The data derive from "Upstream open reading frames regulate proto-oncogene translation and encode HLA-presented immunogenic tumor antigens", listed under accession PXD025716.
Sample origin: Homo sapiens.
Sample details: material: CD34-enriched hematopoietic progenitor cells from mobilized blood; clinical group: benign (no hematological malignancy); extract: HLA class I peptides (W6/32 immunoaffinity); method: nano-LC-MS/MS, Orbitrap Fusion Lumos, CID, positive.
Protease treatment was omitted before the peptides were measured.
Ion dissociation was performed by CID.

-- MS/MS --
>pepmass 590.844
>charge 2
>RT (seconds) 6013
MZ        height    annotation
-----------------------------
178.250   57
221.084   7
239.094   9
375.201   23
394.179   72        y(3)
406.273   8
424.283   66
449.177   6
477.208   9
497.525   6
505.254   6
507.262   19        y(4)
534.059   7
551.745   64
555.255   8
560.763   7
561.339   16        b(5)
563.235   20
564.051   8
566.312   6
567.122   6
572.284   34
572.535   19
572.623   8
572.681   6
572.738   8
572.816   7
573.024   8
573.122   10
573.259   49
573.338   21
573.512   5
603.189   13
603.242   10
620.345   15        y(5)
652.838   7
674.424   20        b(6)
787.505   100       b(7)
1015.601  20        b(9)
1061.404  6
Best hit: KTIAFLLPMF
Confidence: 90%
Chemical formula: C59H93N11O12S | Backbone bonds with an ion: 4 of 9 | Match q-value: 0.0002 | Protein: Probable ATP-dependent RNA helicase DDX46 (DDX46, Q7L014) | Location: 422-431 | Taxon: Homo sapiens | Residues the ladder does not order: K1-F5, P8-M9